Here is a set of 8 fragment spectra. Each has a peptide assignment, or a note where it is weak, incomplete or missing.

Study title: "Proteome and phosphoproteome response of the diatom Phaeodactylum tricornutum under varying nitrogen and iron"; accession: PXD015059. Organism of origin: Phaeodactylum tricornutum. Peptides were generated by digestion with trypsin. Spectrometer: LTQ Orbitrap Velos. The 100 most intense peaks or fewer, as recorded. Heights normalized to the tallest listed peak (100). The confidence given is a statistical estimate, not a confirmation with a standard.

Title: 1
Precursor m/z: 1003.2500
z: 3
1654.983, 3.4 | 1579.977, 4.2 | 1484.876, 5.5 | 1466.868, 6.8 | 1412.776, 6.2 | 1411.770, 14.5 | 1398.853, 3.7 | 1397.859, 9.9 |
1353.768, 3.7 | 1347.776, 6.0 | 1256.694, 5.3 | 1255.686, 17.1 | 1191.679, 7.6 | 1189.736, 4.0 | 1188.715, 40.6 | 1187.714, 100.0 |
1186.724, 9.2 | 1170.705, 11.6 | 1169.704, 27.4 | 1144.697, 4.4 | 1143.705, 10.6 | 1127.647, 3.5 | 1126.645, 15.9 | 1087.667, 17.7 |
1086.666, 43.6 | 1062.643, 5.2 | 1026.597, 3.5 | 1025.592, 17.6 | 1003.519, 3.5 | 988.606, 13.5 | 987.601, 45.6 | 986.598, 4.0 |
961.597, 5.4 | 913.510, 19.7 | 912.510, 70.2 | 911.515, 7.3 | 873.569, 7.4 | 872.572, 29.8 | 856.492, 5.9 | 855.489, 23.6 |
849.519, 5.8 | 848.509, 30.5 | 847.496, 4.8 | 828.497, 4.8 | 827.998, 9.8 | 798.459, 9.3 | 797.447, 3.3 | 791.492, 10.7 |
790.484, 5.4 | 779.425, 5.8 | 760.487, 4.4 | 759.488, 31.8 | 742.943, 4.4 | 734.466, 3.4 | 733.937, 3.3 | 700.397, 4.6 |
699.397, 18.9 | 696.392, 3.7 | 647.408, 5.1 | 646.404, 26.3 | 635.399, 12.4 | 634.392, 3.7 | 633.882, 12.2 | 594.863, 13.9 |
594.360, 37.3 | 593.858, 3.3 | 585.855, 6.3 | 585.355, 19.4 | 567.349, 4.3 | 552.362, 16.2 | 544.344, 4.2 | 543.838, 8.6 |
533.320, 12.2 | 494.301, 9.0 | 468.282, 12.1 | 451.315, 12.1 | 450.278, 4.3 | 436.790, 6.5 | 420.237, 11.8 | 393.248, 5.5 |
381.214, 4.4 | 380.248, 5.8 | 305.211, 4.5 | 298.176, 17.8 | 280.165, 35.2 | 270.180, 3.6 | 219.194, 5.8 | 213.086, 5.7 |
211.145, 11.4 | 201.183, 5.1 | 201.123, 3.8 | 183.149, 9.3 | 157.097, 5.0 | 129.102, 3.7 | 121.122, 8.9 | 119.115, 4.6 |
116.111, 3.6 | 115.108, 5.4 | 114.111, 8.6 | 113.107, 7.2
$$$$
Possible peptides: {"(+304.21)-DILLLDVTPLSLGIETLGGVMTK(+304.21) with an M+1 precursor": "99%"}
Modifications: an iTRAQ 8-plex tag on the N-terminus and an iTRAQ 8-plex tag on K23
Bond coverage: 13 of 22
Annotated peaks: 1187.714 b8 | 987.601 b6 | 1086.666 b7 | 1188.715 b8 isotope | 280.165 internal-VTP-H2O | 759.488 b4 | 872.572 b5 | 1169.704 b8-H2O | 646.404 b3 | 298.176 internal-VTP | 1087.667 b7 isotope | 552.362 y2 | 988.606 b6 isotope | 533.320 b2 | 468.282 internal-PLSLG | 451.315 y1 | 420.237 b1 | 1170.705 b8-H2O isotope | 1397.859 b10 | 121.122 reporter ion | 114.111 reporter ion | 873.569 b5 isotope | 113.107 reporter ion | 1466.868 b11-H2O | 1484.876 b11 | 115.108 reporter ion | 647.408 b3 isotope | 119.115 reporter ion | 305.211 tag ion | 760.487 b4 isotope | 696.392 y11-H2O 2+ | 1398.853 b10 isotope | 116.111 reporter ion | 1654.983 b13

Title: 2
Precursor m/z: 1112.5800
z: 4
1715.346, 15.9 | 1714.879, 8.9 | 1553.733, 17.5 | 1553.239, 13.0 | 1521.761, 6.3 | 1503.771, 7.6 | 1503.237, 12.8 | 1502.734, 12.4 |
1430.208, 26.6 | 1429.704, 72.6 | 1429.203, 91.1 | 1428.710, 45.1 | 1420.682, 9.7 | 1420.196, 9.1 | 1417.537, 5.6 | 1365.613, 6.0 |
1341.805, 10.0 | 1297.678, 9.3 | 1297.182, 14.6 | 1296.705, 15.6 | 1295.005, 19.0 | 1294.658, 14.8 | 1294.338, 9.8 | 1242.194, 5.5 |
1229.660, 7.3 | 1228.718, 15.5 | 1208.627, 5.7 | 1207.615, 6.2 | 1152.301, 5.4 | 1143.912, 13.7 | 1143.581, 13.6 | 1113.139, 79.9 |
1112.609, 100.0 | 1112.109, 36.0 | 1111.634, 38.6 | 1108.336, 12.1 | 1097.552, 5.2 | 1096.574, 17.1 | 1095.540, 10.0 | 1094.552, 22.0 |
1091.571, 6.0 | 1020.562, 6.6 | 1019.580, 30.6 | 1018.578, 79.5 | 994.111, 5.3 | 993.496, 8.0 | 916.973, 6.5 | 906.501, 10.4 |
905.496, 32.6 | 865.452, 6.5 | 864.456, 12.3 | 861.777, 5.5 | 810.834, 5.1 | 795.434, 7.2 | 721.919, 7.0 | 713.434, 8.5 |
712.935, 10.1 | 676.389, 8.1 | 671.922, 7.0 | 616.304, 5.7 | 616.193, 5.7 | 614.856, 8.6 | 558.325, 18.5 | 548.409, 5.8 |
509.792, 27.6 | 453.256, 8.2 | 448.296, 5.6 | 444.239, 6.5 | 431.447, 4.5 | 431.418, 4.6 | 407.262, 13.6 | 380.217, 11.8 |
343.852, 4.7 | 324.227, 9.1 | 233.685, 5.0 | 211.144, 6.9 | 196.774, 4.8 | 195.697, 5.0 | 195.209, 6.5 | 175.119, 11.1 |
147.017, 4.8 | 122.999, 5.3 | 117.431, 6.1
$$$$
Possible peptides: {"(+304.21)-NGSITQLPILTM(+15.99)PN(+0.98)DDITHPIPDLTGYITEGQIYLDR with an M+1 precursor": "45%", "(+304.21)-NGSITQLPILTM(+15.99)PNDDITHPIPDLTGYITEGQIYLDR with an M+2 precursor": "40%"}
Annotated peaks (best match): 1429.203 y25 2+ | 1018.578 b7 | 1429.704 y25 2+ isotope | 905.496 b6 | 1019.580 b7 isotope | 1430.208 y25 2+ 2nd isotope | 1094.552 y9 | 1553.733 y27 2+ isotope | 1228.718 b9 | 1297.182 b21 2+ | 1143.912 y30 3+ isotope | 1143.581 y30 3+ | 1553.239 y27 2+ | 1503.237 y26 2+ isotope | 1502.734 y26 2+ | 864.456 y7 | 175.119 y1 | 906.501 b6 isotope | 1341.805 b10 | 1297.678 b21 2+ isotope | 1420.196 y25-H2O 2+ | 324.227 internal-LPI | 1714.879 y30 2+ | 676.389 b4 | 993.496 y8 | 211.144 internal-LP | 865.452 y7 isotope | 1207.615 y10 | 1208.627 y10 isotope

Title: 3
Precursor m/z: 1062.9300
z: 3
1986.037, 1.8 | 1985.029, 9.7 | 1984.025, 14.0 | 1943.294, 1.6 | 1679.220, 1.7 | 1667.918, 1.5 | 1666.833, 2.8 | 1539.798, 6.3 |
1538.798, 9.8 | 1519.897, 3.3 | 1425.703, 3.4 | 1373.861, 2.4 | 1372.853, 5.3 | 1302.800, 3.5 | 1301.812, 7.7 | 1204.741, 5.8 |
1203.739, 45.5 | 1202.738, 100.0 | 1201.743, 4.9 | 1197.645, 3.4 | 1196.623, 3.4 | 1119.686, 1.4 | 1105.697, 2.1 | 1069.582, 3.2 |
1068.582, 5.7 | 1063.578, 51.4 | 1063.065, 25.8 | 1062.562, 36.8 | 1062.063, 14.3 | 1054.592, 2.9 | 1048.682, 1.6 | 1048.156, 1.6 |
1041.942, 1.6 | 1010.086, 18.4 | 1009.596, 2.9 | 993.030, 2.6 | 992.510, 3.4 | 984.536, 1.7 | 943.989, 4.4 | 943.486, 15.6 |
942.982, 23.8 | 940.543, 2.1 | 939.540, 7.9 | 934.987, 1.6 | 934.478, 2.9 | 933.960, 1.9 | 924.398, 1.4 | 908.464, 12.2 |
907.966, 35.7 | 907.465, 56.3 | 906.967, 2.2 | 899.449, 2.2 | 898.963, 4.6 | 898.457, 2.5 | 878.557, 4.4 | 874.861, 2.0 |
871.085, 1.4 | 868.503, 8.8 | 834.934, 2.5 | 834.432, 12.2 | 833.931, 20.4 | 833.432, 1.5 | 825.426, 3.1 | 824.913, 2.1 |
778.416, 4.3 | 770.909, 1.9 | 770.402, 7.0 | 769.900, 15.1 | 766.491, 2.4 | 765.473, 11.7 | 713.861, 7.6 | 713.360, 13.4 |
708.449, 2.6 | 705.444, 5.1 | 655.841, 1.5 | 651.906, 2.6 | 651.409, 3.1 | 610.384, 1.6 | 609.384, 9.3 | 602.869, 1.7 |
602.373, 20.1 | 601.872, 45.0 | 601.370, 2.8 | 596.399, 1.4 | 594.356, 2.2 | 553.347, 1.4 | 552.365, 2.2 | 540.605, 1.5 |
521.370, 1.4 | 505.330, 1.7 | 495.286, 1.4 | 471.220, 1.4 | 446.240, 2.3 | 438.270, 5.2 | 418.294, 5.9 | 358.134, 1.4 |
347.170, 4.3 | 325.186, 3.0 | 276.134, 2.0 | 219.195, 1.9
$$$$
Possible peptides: {"(+304.21)-ISSLYAEQNDLQFAVPGGLIGVGTK(+304.21) with an M+1 precursor": "99%"}
Modifications: an iTRAQ 8-plex tag on the N-terminus and an iTRAQ 8-plex tag on K25
Bond coverage: 19 of 24
Annotated peaks: 1202.738 y10 | 1203.739 y10 isotope | 601.872 y10 2+ | 602.373 y10 2+ isotope | 1984.025 b15 | 765.473 y5 | 1538.798 b11 | 1985.029 b15 isotope | 609.384 y3 | 868.503 b5 | 939.540 b6 | 1301.812 y11 | 1539.798 b11 isotope | 418.294 b1 | 1204.741 y10 2nd isotope | 1068.582 b7 | 1372.853 y12 | 438.270 internal-PGGLI | 705.444 b4 | 878.557 y6 | 347.170 internal-QFA | 1196.623 b8 | 1425.703 b10 | 1519.897 y13 | 1069.582 b7 isotope | 651.409 y11 2+ | 325.186 internal-AVPG | 1666.833 b12 | 651.906 y11 2+ isotope | 708.449 y4 | 1373.861 y12 isotope | 446.240 internal-QFAV | 552.365 y2 | 940.543 b6 isotope | 1105.697 y9 | 276.134 internal-QF | 1986.037 b15 2nd isotope | 602.869 y10 2+ 2nd isotope | 505.330 b2 | 610.384 y3 isotope | 471.220 internal-QNDL | 358.134 internal-QND | 553.347 y9 2+

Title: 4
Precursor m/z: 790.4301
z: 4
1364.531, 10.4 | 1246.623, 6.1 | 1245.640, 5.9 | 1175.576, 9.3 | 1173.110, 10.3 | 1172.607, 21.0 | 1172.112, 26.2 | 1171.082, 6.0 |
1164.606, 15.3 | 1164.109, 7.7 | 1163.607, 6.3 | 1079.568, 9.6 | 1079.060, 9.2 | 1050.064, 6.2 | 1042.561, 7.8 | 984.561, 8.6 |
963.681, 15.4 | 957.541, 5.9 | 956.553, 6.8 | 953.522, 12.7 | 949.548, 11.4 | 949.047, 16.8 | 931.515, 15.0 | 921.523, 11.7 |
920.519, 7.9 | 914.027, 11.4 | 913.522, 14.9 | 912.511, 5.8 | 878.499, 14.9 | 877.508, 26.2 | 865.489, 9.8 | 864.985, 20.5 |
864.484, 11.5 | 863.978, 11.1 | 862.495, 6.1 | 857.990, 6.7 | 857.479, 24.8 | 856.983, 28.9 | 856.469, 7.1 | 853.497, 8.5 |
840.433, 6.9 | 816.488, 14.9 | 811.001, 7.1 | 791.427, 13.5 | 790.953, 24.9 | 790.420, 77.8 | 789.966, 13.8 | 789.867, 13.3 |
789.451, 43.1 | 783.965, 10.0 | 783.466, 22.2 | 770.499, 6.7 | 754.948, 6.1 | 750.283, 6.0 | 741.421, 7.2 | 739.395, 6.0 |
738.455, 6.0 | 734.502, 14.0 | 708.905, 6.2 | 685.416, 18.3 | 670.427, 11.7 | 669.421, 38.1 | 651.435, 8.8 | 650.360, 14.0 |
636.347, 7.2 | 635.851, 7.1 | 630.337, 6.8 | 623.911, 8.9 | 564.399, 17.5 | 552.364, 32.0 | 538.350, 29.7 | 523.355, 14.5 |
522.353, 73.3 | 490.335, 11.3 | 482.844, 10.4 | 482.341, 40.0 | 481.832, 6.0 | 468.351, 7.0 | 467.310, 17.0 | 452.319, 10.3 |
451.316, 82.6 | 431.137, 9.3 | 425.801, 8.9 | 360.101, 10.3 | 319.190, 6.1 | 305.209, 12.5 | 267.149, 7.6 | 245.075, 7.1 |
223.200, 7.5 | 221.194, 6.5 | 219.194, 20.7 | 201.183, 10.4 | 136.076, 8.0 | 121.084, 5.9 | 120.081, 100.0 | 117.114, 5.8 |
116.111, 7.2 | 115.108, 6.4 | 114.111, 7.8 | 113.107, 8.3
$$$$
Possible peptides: {"(+304.21)-K(+304.21)LLPWFDGM(+31.99)LAADEDFFAK(+304.21)": "90%"}
Modifications: an iTRAQ 8-plex tag on the N-terminus, an iTRAQ 8-plex tag on K1, dioxidation on M9 and an iTRAQ 8-plex tag on K19
Bond coverage: 14 of 18
Annotated peaks: 451.316 y1 | 522.353 y2 | 482.341 b3 2+ | 669.421 y3 | 1172.112 b15 2+ | 783.466 b8 2+ | 1172.607 b15 2+ isotope | 864.985 b9 2+ | 963.681 b3 | 931.515 y5 | 816.488 y4 | 523.355 y2 isotope | 305.209 tag ion | 670.427 y3 isotope | 921.523 b10 2+ | 482.844 b3 2+ isotope | 360.101 internal-DED | 1173.110 b15 2+ 2nd isotope | 452.319 y1 isotope | 783.965 b8 2+ isotope | 865.489 b9 2+ isotope | 431.137 internal-ADED | 1175.576 y7 | 623.911 b5 2+ | 425.801 b2 2+ | 113.107 reporter ion | 114.111 reporter ion | 116.111 reporter ion | 856.469 b9-NH3 2+ | 115.108 reporter ion | 1050.064 b13 2+ | 754.948 b7 2+ | 1245.640 b16 2+ | 117.114 reporter ion | 912.511 b10-H2O 2+

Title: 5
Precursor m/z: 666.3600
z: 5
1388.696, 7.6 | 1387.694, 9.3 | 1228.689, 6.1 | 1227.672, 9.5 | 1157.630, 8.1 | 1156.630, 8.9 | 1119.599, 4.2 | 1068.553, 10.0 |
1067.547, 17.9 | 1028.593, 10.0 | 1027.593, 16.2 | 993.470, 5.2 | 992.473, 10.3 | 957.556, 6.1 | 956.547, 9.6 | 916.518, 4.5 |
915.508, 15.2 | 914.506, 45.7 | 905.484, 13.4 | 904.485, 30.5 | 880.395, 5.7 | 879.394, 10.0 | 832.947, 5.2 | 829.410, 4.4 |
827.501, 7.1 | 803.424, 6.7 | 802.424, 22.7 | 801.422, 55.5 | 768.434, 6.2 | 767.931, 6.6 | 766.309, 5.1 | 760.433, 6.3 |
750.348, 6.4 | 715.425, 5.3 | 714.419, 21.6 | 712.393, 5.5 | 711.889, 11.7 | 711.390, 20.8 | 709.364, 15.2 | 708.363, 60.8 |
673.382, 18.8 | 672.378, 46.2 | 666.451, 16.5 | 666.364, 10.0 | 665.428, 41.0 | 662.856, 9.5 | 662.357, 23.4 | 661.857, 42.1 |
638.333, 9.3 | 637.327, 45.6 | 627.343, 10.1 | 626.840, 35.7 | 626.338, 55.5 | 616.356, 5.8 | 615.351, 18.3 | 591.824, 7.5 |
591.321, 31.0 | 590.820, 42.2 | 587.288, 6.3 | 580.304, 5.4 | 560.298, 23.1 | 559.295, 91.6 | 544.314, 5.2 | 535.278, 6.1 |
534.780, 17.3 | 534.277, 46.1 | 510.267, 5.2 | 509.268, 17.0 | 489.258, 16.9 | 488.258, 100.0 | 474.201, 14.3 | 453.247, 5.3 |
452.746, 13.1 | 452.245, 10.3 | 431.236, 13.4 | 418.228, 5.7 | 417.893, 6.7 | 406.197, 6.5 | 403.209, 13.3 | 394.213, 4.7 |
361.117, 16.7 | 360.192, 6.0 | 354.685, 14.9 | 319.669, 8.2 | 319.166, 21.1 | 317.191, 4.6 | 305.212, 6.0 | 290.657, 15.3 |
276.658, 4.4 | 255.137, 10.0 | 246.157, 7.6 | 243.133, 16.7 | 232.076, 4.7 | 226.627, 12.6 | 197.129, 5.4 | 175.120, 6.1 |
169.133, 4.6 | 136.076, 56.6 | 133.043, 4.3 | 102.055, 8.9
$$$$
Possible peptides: {"(+304.21)-M(+15.99)GAGAPVYLAAVLEYLC(+57.02)AEILELAGNAAR with an M+1 precursor": "99%"}
Modifications: an iTRAQ 8-plex tag on the N-terminus, oxidation on M1 and carbamidomethylation on C17
Bond coverage: 20 of 28
Annotated peaks: 488.258 y5 | 559.295 y6 | 708.363 b5 | 136.076 immonium Y | 801.422 y8 | 672.378 y7 | 914.506 y9 | 637.327 b4 | 904.485 b7 | 560.298 y6 isotope | 802.424 y8 isotope | 673.382 y7 isotope | 615.351 internal-PVYLAA | 1067.547 b8 | 509.268 b2 | 489.258 y5 isotope | 243.133 internal-LE | 361.117 internal-C(+57.02)AE | 1027.593 y10 | 915.508 y9 isotope | 709.364 b5 isotope | 474.201 internal-LC(+57.02)AE | 905.484 b7 isotope | 431.236 y4 | 452.245 b1 | 1028.593 y10 isotope | 1068.553 b8 isotope | 1227.672 y12 | 638.333 b4 isotope | 1387.694 y13 | 1156.630 y11 | 102.055 immonium E | 1157.630 y11 isotope | 1388.696 y13 isotope | 246.157 y2 | 803.424 y8 2nd isotope | 406.197 internal-LEY | 175.120 y1 | 305.212 tag ion | 360.192 internal-PVY | 616.356 internal-PVYLAA isotope | 197.129 internal-PV | 580.304 b3 | 453.247 b1 isotope | 510.267 b2 isotope | 544.314 internal-PVYLA | 232.076 internal-C(+57.02)A | 317.191 y3 | 169.133 internal-PV-CO | 916.518 y9 2nd isotope | 133.043 immonium C(cam)

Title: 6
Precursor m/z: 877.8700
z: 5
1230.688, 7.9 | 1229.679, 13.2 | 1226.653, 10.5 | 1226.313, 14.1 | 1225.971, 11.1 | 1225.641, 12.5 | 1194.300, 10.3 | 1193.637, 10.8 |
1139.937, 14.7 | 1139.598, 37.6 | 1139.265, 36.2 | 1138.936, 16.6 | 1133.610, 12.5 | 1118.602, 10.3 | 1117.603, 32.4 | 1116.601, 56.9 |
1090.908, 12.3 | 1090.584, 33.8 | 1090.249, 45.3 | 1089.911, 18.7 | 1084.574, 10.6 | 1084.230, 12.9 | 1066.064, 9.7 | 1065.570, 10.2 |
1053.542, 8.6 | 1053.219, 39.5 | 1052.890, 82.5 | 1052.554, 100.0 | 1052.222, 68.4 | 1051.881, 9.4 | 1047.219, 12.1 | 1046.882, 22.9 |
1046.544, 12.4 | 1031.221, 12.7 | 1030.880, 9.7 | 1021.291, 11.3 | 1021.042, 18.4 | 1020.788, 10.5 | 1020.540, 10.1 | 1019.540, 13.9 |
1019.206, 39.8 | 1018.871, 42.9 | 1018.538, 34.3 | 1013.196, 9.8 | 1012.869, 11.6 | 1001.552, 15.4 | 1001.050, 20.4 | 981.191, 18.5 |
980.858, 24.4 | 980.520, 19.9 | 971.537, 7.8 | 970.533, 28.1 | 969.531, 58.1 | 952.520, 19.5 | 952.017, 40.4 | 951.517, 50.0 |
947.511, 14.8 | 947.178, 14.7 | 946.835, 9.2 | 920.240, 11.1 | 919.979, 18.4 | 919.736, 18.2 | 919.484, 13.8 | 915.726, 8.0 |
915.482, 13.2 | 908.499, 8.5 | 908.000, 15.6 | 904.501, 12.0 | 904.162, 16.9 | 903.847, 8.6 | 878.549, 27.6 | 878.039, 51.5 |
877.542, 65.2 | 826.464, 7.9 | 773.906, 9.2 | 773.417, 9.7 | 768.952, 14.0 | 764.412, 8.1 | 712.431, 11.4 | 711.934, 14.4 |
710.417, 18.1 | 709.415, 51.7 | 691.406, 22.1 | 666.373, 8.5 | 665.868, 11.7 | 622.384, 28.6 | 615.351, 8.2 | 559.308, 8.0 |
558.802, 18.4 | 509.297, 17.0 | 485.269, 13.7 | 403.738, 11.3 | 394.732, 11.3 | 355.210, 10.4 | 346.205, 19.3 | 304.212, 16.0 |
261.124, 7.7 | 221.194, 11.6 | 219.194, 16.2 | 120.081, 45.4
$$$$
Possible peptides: {"(+304.21)-GFISPYFITNTEK(+304.21)M(+15.99)EVSYDNPYILLTDK(+304.21)R with an M+2 precursor": "65%", "(+304.21)-GFISPYFITN(+0.98)TEK(+304.21)M(+15.99)EVSYDNPYILLTDK(+304.21)R with an M+1 precursor": "35%"}
Annotated peaks (best match): 1052.554 y21 3+ isotope | 1052.890 y21 3+ 2nd isotope | 1052.222 y21 3+ | 969.531 b6 | 1116.601 b7 | 709.415 b4 | 951.517 y13 2+ | 1090.249 y22 3+ isotope | 1018.871 y20 3+ isotope | 952.017 y13 2+ isotope | 1019.206 y20 3+ 2nd isotope | 1053.219 y21 3+ 3rd isotope | 1139.598 y23 3+ 2nd isotope | 1139.265 y23 3+ isotope | 1018.538 y20 3+ | 1090.584 y22 3+ 2nd isotope | 1117.603 b7 isotope | 622.384 b3 | 970.533 b6 isotope | 980.858 y19 3+ isotope | 691.406 b4-H2O | 1001.050 y14 2+ | 980.520 y19 3+ | 952.520 y13 2+ 2nd isotope | 1089.911 y22 3+ | 981.191 y19 3+ 2nd isotope | 710.417 b4 isotope | 509.297 b2 | 1138.936 y23 3+ | 304.212 y2 2+ | 908.000 y12 2+ | 1001.552 y14 2+ isotope | 947.511 y18 3+ 2nd isotope | 1139.937 y23 3+ 3rd isotope | 947.178 y18 3+ isotope | 711.934 y9 2+ | 1226.313 y25 3+ 2nd isotope | 768.952 y10 2+ | 1019.540 y20 3+ 3rd isotope | 1229.679 b8 | 1225.641 y25 3+ | 712.431 y9 2+ isotope | 403.738 y4-NH3 2+ | 1225.971 y25 3+ isotope | 1226.653 y25 3+ 3rd isotope | 1118.602 b7 2nd isotope | 1065.570 y15 2+ | 1066.064 y15 2+ isotope | 946.835 y18 3+ | 908.499 y12 2+ isotope | 826.464 y11 2+ | 1230.688 b8 isotope | 971.537 b6 2nd isotope | 261.124 internal-PY

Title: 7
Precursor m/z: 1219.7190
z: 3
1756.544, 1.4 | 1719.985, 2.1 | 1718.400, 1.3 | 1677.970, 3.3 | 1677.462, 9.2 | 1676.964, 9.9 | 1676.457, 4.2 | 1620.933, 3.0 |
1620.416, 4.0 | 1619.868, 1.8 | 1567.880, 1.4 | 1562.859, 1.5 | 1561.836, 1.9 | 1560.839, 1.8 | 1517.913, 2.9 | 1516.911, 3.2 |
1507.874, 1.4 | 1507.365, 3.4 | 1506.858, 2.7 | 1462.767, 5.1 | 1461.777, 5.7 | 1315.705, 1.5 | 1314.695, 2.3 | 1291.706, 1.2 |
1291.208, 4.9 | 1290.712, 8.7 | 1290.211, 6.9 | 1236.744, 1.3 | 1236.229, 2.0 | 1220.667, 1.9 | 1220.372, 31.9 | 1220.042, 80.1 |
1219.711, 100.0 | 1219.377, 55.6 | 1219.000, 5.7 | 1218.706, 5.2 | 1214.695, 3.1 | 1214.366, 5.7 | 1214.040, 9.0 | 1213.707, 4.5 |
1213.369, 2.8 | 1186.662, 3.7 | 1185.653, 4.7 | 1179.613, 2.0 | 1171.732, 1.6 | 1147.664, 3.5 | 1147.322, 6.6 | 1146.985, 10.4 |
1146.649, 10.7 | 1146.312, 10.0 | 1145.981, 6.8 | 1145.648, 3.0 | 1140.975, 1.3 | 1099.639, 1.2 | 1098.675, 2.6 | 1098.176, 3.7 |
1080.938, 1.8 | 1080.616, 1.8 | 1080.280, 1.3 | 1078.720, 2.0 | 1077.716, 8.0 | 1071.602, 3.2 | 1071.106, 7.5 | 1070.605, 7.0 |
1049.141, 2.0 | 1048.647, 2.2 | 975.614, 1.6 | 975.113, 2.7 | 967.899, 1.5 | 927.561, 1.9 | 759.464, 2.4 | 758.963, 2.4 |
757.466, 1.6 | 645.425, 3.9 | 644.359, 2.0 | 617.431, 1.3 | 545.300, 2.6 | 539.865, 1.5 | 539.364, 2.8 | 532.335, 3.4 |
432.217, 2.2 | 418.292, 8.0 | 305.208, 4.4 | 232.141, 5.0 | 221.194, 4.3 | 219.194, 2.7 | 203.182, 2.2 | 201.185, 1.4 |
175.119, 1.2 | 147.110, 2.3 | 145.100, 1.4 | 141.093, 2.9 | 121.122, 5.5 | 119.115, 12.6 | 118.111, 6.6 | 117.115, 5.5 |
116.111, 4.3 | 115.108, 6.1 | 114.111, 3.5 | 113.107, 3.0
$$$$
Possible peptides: {"(+304.21)-INIK(+304.21)PQVDK(+304.21)FVFESGNGIIVLAEGR with an M+1 precursor": "99%"}
Modifications: an iTRAQ 8-plex tag on the N-terminus, an iTRAQ 8-plex tag on K4 and an iTRAQ 8-plex tag on K9
Bond coverage: 17 of 24
Annotated peaks: 1219.711 prec 3+ isotope | 1220.042 prec 3+ 2nd isotope | 1219.377 prec 3+ | 1220.372 prec 3+ 3rd isotope | 119.115 reporter ion | 1214.040 prec-H2O 3+ 2nd isotope | 1290.712 y21 2+ isotope | 418.292 b1 | 1077.716 b4 | 1071.106 y17 2+ isotope | 1070.605 y17 2+ | 1290.211 y21 2+ | 118.111 reporter ion | 115.108 reporter ion | 1214.366 prec-H2O 3+ 3rd isotope | 1461.777 y14 | 117.115 reporter ion | 121.122 reporter ion | 232.141 y2 | 1291.208 y21 2+ 2nd isotope | 1185.653 y12 | 1213.707 prec-H2O 3+ isotope | 116.111 reporter ion | 645.425 b3 | 1186.662 y12 isotope | 1098.176 b11 2+ | 114.111 reporter ion | 1507.365 b19 2+ isotope | 532.335 b2 | 1071.602 y17 2+ 2nd isotope | 1516.911 b8 | 113.107 reporter ion | 1517.913 b8 isotope | 1213.369 prec-H2O 3+ | 539.364 b4 2+ | 1506.858 b19 2+ | 975.113 b9 2+ | 545.300 y5 | 1098.675 b11 2+ isotope | 759.464 b8 2+ isotope | 758.963 b8 2+ | 1314.695 y13 | 432.217 y4 | 1048.647 b10 2+ | 644.359 y6 | 1049.141 b10 2+ isotope | 1078.720 b4 isotope | 1236.229 b13 2+ | 927.561 y9 | 1561.836 y15 isotope | 1560.839 y15 | 1080.616 y24 3+ isotope | 1171.732 b12 2+ | 975.614 b9 2+ isotope | 757.466 y7 | 1315.705 y13 isotope | 539.865 b4 2+ isotope | 1507.874 b19 2+ 2nd isotope | 617.431 a3 | 1080.280 y24 3+ | 1291.706 y21 2+ 3rd isotope | 175.119 y1

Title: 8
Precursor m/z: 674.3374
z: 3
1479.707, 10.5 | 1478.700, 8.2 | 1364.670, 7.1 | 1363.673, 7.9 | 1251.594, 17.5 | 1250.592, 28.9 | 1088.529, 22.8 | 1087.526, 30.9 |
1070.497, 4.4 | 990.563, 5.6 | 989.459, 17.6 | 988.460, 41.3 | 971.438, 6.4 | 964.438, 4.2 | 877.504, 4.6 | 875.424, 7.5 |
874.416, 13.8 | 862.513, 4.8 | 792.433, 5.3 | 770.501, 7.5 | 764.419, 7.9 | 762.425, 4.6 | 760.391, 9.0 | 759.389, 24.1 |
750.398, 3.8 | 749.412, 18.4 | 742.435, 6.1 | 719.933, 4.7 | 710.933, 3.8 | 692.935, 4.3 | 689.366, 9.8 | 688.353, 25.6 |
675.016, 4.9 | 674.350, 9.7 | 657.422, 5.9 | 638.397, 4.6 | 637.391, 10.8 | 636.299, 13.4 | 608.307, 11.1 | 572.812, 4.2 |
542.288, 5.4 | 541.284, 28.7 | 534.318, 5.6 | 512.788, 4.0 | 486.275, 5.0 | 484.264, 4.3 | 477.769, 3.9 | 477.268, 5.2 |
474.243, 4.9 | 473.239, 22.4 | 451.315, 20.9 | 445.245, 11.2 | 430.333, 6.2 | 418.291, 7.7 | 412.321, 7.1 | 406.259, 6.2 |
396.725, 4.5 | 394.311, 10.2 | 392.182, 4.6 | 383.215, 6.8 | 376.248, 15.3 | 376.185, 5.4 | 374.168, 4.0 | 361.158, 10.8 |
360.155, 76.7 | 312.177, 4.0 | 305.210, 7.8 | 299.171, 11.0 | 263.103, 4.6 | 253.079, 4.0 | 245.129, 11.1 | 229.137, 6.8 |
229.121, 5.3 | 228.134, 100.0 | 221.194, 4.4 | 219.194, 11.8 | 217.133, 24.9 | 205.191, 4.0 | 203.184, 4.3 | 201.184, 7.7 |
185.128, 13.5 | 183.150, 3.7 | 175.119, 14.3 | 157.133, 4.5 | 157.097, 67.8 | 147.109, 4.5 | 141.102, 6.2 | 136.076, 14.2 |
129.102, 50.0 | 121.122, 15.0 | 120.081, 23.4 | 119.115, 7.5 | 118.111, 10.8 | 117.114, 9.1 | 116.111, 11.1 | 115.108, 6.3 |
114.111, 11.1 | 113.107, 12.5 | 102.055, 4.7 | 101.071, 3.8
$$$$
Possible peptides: {"(+304.21)-LADYFVMDAFGTAHR with an M+3 precursor": "99%"}
Modifications: an iTRAQ 8-plex tag on the N-terminus
Bond coverage: 8 of 14
Annotated peaks: 541.284 y5 | 688.353 y6 | 759.389 y7 | 749.412 b4-H2O | 121.122 reporter ion | 175.119 y1 | 136.076 immonium Y | 874.416 y8 | 113.107 reporter ion | 114.111 reporter ion | 116.111 reporter ion | 118.111 reporter ion | 117.114 reporter ion | 760.391 y7 isotope | 305.210 tag ion | 119.115 reporter ion | 875.424 y8 isotope | 383.215 y3 | 115.108 reporter ion | 542.288 y5 isotope | 484.264 y4 | 312.177 y2